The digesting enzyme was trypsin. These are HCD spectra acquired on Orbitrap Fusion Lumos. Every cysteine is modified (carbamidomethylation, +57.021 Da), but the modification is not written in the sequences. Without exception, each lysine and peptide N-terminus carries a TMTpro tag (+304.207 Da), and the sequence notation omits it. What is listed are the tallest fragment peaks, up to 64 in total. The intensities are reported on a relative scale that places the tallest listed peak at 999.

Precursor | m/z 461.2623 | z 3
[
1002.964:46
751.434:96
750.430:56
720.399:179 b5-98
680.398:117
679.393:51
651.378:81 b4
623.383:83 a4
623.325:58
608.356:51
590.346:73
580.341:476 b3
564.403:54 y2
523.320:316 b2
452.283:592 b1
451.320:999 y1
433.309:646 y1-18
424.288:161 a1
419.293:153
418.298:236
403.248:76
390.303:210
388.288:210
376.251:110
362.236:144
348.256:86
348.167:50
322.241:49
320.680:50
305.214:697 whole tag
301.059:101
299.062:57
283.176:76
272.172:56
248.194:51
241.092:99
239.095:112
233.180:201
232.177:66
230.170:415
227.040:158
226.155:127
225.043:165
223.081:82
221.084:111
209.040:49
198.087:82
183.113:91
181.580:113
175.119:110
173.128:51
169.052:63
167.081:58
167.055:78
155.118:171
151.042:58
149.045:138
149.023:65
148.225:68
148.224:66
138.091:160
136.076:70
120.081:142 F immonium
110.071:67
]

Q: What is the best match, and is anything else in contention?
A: FAGAS[Phospho]IK
Confidence in the match: 0.99
Close rivals: none

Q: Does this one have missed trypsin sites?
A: Zero missed sites.

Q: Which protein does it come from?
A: Insulin-like growth factor 2 mRNA-binding protein 2 (IGF2BP2, Q9Y6M1), residues 456 to 462; the same sequence is also encoded elsewhere (other genes: 1).

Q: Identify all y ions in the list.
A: y1 and y2.

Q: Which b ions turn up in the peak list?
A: b1, b2, b3 and b4.